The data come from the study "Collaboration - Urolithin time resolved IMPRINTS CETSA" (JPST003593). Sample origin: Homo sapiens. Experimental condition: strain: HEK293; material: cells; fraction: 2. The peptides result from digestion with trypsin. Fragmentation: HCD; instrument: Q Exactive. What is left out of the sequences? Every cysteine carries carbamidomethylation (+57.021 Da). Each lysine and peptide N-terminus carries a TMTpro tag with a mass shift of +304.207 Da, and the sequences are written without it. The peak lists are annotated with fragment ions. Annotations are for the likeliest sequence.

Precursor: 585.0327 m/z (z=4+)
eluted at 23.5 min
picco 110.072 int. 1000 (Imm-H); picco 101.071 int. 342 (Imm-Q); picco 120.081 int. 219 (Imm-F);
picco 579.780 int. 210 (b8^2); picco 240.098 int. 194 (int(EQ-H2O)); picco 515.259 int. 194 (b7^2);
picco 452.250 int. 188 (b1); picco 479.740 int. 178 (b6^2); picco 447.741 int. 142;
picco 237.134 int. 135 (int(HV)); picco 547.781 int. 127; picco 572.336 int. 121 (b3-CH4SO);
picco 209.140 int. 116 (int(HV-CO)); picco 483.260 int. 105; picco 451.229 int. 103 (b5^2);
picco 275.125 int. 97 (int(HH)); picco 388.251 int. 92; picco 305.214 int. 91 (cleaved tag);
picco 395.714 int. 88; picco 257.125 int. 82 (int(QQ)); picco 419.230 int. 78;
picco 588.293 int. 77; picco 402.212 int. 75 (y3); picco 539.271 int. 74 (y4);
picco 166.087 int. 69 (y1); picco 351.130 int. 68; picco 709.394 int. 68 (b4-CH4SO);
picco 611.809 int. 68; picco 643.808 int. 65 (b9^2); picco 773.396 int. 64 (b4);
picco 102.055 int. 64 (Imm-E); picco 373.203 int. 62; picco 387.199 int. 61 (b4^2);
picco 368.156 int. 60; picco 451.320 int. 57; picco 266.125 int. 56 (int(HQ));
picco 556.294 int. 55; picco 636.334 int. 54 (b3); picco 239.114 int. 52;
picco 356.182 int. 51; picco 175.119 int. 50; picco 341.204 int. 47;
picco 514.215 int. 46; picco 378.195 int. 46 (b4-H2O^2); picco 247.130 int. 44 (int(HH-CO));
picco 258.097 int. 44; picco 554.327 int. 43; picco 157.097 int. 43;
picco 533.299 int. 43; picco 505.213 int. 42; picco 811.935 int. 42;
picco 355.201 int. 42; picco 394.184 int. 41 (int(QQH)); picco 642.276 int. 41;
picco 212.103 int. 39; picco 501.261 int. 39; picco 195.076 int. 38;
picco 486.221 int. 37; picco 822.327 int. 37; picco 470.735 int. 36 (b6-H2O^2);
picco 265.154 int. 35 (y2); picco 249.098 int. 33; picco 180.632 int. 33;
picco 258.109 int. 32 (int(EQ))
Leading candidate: M[Oxidation]PSHQGAEQQQQQHHVF, probability 99%
Precursor error: -1.0 ppm
Backbone bonds with an ion: 12 of 16
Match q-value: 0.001
Protein match: Protein transport protein Sec31A (SEC31A, O94979)
Protein positions: 412-428
Precursor neutral mass: 2336.102 Da
Order taken from the database: P2-S3